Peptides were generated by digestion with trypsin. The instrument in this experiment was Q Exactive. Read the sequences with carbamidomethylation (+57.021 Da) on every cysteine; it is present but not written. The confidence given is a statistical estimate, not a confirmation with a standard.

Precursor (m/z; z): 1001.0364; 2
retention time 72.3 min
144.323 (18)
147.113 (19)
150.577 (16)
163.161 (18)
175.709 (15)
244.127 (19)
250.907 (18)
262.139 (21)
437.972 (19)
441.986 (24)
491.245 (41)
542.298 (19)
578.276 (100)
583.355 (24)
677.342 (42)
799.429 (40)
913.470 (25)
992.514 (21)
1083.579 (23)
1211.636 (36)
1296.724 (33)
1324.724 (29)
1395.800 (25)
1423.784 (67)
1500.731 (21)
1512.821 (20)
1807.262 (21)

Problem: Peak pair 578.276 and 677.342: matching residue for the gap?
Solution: The two peaks differ by 99.066; this matches valine (V), residue mass 99.068.

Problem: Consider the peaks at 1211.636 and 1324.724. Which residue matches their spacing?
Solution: With a residue mass of 113.084, leucine or isoleucine (L/I) matches the gap of 113.088.

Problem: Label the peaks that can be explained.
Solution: y1+ (147.113) | y2+ (262.139) | y4+ (491.245) | y5+ (578.276) | y6+ (677.342) | b5+ (583.355) | b7+ (799.429) | b8+ (913.470) | b10+ (1083.579) | b10++ (542.298) | b11+ (1211.636) | b12+ (1324.724) | b13+ (1423.784) | y2-H2O+ (244.127) | a12+ (1296.724) | a13+ (1395.800) | prec-NH3++ (992.514)

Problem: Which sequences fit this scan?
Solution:
1. IAEIRTDNLGQIVSTQDK | high